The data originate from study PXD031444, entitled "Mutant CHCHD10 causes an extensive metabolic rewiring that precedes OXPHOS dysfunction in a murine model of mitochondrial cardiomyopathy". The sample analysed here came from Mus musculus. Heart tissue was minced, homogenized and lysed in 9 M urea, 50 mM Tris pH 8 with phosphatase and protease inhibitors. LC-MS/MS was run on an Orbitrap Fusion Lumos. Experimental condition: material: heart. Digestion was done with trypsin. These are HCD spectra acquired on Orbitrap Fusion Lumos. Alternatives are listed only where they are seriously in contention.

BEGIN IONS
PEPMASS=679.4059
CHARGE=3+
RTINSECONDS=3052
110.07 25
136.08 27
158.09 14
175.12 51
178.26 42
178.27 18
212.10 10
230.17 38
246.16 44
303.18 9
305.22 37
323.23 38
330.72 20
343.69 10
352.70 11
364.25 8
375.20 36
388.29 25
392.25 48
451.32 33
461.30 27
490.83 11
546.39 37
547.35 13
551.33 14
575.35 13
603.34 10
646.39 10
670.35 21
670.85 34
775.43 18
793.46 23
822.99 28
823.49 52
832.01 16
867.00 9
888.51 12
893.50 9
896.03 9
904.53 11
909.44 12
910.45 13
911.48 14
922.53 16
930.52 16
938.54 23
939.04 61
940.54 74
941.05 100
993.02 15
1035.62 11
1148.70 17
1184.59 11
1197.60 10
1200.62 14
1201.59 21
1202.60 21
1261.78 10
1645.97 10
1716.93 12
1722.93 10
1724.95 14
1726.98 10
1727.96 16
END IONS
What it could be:
  (+304.21)-SPNTAILIK(+304.21)DEAR (99%)
PTMs: a TMTpro tag on the N-terminus and a TMTpro tag on K9
Formula: C77[13C]14H156N20[15N]4O27
Theoretical neutral mass: 2035.1923 Da
Intensity explained: 33%
Cleavages seen: 9 of 12
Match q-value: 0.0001
Protein: SRC kinase signaling inhibitor 1 (Srcin1, Q9QWI6)
Precursor neutral mass: 2035.196 Da
Peaks accounted for:
- 175.12: y1
- 246.16: y2
- 375.20: y3
- 922.53: y5
- 1035.62: y6
- 1148.70: y7
- 1261.78: y8
- 822.99: y12²⁺
- 392.25: b1
- 603.34: b3
- 775.43: b5
- 888.51: b6
- 896.03: b11²⁺
- 158.09: y1-NH3
- 904.53: y5-H2O
- 364.25: a1
- 461.30: a2
- 575.35: a3
- 305.22: tag ion
- 823.49: y12²⁺ M+1